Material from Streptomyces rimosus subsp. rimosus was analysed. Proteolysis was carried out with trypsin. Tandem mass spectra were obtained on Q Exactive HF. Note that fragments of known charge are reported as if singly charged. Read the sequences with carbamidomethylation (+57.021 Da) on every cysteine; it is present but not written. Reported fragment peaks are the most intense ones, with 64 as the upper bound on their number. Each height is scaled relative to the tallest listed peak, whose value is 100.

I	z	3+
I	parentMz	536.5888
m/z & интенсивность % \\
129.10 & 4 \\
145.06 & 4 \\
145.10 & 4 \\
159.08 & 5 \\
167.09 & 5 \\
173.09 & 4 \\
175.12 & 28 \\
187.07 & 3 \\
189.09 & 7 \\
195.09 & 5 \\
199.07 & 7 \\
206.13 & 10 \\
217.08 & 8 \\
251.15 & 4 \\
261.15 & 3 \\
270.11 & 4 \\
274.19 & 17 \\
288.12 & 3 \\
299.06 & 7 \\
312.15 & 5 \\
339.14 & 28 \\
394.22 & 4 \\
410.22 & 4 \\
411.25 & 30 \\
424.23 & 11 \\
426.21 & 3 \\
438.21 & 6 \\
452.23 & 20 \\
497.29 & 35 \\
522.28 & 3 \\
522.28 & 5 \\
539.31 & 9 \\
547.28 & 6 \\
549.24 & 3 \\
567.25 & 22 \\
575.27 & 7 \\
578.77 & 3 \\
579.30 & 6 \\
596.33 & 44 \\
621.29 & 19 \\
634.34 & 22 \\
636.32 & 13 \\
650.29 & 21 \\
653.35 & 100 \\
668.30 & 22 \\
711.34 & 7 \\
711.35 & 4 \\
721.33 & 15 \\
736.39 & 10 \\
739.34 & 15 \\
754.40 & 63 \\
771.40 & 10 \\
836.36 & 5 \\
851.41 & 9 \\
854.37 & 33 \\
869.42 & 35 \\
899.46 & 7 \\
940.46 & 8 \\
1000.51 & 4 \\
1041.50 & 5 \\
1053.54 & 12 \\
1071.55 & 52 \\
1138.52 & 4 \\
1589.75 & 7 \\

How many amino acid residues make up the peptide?
16 residues.

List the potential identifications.
SGGHLDTADTGGQHVR [secure, 99%]

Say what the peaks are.
175.12 is y1 | 274.19 is y2 | 411.25 is y3 | 206.13 is y3^2 | 539.31 is y4 | 596.33 is y5 | 653.35 is y6 | 754.40 is y7 | 869.42 is y8 | 940.46 is y9 | 1041.50 is y10 | 578.77 is y11^2 | 145.06 is b2 | 339.14 is b4 | 452.23 is b5 | 567.25 is b6 | 668.30 is b7 | 739.34 is b8 | 854.37 is b9 | 394.22 is y3-NH3 | 522.28 is y4-NH3 | 579.30 is y5-NH3 | 636.32 is y6-NH3 | 736.39 is y7-H2O | 851.41 is y8-H2O | 426.21 is y8-H2O^2 | 1138.52 is y11-H2O | 549.24 is b6-H2O | 650.29 is b7-H2O | 721.33 is b8-H2O | 836.36 is b9-H2O | 424.23 is a5 | 711.34 is a8 | 145.10 is internal-TA-CO | 159.08 is internal-TG | 167.09 is internal-GH-CO | 173.09 is internal-TA | 187.07 is internal-AD | 189.09 is internal-DT-CO | 195.09 is internal-GH | 199.07 is internal-DT-H2O | 217.08 is internal-DT | 251.15 is internal-HL | 270.11 is internal-DTA-H2O | 288.12 is internal-DTA

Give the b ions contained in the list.
b2, b4, b5, b6, b7, b8 and b9.